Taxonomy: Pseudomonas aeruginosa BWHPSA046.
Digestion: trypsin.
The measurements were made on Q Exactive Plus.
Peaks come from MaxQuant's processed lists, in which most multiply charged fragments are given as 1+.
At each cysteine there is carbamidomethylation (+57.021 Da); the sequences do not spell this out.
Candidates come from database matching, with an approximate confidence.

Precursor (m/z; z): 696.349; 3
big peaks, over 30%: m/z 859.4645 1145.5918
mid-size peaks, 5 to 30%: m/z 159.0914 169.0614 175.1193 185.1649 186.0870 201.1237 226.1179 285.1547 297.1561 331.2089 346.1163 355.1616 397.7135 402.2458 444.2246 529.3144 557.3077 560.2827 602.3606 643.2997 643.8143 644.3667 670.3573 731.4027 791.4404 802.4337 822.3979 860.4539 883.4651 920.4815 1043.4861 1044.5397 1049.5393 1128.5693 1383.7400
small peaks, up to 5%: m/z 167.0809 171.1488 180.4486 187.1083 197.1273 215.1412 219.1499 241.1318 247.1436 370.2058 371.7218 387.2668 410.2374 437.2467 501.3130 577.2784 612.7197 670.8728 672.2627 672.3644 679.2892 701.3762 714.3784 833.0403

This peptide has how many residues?
It contains 21 residues.

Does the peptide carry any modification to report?
None.

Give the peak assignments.
y1 175.1193
internal PQA 297.1561
y3 331.2089
internal CGQ 346.1163
y4 402.2458
internal PQAI 410.2374
b4 444.2246
y5 501.3130
a5 529.3144
b5 557.3077
y6 602.3606
y7-NH3 714.3784
y7 731.4027
y8 802.4337
y17^2+ 822.3979
y9 859.4645
b9 883.4651
b10 1043.4861
y11 1044.5397

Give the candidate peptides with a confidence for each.
FPQAIPASACGQGAETVAGVR
Match confidence: very strong
Next best: none